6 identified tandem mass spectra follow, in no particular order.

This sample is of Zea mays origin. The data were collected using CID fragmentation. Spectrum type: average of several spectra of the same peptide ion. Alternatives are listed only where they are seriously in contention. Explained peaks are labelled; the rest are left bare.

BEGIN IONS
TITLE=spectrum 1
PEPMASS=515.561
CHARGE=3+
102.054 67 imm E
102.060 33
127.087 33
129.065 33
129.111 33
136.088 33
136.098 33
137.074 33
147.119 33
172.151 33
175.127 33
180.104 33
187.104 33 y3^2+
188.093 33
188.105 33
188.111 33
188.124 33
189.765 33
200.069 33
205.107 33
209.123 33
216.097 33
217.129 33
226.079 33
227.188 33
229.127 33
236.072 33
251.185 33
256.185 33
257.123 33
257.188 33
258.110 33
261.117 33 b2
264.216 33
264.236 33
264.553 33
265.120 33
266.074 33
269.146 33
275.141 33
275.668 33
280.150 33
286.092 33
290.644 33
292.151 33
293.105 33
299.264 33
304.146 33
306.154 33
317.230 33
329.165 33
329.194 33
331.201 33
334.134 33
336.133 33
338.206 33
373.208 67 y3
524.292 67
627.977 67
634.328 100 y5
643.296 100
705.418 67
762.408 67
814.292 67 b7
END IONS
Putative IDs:
1. IM[+15.9949]DHEDGPFNPEK - probable, 90%
Mods: oxidation on M2; Monoisotopic mass: 1543.6613 Da; Backbone bonds with an ion: 4 of 12

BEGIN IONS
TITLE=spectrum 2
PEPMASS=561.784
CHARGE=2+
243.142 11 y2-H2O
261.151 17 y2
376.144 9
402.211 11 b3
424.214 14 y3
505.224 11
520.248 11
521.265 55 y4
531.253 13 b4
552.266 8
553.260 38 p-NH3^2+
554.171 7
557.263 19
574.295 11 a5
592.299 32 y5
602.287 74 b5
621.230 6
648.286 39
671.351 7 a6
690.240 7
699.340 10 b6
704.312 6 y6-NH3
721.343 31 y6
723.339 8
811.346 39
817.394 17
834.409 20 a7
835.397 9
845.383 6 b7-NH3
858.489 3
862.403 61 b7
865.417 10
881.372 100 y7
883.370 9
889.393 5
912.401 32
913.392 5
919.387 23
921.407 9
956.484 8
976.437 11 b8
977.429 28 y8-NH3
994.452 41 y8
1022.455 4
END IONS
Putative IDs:
1. KLC[+57.0215]EAPYNK - confident, 99%
Mods: carbamidomethylation on C3; Monoisotopic mass: 1121.5539 Da; Backbone bonds with an ion: 8 of 8

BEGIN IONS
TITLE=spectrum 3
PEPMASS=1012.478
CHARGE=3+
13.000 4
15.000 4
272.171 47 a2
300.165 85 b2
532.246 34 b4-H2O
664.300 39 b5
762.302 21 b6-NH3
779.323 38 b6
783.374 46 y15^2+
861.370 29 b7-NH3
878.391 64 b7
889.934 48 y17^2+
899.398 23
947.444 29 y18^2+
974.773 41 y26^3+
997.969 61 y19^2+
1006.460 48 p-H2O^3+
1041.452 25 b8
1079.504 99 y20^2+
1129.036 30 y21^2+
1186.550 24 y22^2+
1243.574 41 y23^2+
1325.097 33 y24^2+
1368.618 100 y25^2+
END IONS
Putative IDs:
1. IWSYNDVYTDGRPTQGGFASTMVVDQK - probable, 90%
Mods: none; Monoisotopic mass: 3034.4131 Da; Backbone bonds with an ion: 11 of 26

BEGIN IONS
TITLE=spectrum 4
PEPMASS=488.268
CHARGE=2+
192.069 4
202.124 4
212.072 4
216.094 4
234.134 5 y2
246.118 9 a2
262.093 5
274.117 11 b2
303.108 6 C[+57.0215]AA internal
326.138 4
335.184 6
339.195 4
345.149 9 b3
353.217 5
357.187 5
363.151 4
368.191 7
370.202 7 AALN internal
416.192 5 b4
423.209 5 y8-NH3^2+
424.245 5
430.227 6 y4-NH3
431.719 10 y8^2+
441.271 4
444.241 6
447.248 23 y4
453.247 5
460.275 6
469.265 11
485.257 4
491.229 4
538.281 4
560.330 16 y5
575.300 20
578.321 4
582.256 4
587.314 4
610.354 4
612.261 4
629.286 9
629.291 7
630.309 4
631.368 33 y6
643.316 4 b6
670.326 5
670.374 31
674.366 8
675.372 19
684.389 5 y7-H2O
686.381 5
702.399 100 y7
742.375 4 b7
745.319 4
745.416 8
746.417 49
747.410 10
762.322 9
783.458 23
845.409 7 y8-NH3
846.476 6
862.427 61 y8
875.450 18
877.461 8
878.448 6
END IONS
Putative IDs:
1. LC[+57.0215]AALNVSK - confident, 99%
Mods: carbamidomethylation on C2; Monoisotopic mass: 974.5219 Da; Backbone bonds with an ion: 7 of 8

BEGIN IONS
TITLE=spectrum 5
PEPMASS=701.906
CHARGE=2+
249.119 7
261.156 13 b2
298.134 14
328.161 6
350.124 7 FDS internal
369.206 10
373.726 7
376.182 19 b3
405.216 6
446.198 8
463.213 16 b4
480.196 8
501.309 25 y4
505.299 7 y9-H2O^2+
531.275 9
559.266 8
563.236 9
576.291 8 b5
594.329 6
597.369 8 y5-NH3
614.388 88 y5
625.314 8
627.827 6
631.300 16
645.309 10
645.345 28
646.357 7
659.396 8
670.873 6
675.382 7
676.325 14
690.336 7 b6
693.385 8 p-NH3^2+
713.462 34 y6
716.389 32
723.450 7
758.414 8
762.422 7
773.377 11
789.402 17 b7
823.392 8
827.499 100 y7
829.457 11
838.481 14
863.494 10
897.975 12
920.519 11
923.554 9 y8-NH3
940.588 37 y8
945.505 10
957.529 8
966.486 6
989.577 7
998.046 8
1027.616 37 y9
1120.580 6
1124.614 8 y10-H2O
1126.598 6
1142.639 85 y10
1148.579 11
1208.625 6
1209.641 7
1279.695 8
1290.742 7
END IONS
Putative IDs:
1. LFDSLNVLQVVR - confident, 99%
Mods: none; Monoisotopic mass: 1401.7980 Da; Backbone bonds with an ion: 7 of 11

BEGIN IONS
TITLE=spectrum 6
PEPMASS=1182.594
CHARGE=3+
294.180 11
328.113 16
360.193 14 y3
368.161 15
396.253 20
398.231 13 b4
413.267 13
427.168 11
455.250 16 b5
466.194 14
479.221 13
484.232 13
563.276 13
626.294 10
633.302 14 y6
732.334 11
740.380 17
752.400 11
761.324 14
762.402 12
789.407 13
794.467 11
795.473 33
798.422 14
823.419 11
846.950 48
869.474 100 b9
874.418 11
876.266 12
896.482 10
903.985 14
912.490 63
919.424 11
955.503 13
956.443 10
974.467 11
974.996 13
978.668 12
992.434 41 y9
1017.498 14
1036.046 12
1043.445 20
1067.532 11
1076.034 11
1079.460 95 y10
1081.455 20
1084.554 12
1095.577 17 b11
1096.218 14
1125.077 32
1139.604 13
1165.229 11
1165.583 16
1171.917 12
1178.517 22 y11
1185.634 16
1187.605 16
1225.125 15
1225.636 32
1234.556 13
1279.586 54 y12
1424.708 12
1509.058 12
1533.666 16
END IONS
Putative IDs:
1. IQGVGPGFLPEVLDTSVIDETVTVSTEEAMANAR - probable, 90%
Mods: none; Monoisotopic mass: 3544.7607 Da; Backbone bonds with an ion: 10 of 33